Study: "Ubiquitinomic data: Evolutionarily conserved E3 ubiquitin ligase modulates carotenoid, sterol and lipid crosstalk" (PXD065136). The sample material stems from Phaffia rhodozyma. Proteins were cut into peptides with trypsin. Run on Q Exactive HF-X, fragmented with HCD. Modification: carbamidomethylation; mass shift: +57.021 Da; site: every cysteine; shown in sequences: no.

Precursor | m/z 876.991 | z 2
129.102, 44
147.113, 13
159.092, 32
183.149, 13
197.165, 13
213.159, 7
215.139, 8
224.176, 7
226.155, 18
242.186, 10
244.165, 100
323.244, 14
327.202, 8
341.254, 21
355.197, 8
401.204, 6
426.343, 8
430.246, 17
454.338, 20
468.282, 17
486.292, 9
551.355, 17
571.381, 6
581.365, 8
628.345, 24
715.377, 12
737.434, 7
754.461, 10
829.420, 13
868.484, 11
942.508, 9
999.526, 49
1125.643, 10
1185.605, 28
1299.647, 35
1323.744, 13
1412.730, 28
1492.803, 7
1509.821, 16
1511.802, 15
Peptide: KLVLNWGLNSPTWPK (99%)
PTMs: none; Share of listed intensity explained: 88%; Cleavages seen: 12 of 14; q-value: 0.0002; Protein match: Uncharacterized conserved protein (A0A0F7SSL6); Position in protein: 262-276; Organism: Phaffia rhodozyma; Precursor neutral mass: 1751.967 Da; Order not shown by the fragments: K1-L2, P11-T12
Marked peaks:
129.102, 44 y1-H2O
147.113, 13 y1
159.092, 32 imm(W)
183.149, 13 none
197.165, 13 none
213.159, 7 int(LV)
215.139, 8 none
224.176, 7 b2-H2O
226.155, 18 y2-H2O
242.186, 10 b2
244.165, 100 y2
323.244, 14 b3-H2O
327.202, 8 int(VLN)
341.254, 21 b3
355.197, 8 none
401.204, 6 none
426.343, 8 a4
430.246, 17 y3
454.338, 20 b4
468.282, 17 none
486.292, 9 none
551.355, 17 b5-NH3
571.381, 6 none
581.365, 8 none
628.345, 24 y5
715.377, 12 y6
737.434, 7 b6-NH3
754.461, 10 b6
829.420, 13 y7
868.484, 11 precursor-NH3^2
942.508, 9 y8
999.526, 49 y9
1125.643, 10 b10
1185.605, 28 y10
1299.647, 35 y11
1323.744, 13 b12
1412.730, 28 y12
1492.803, 7 b13-NH3
1509.821, 16 b13
1511.802, 15 y13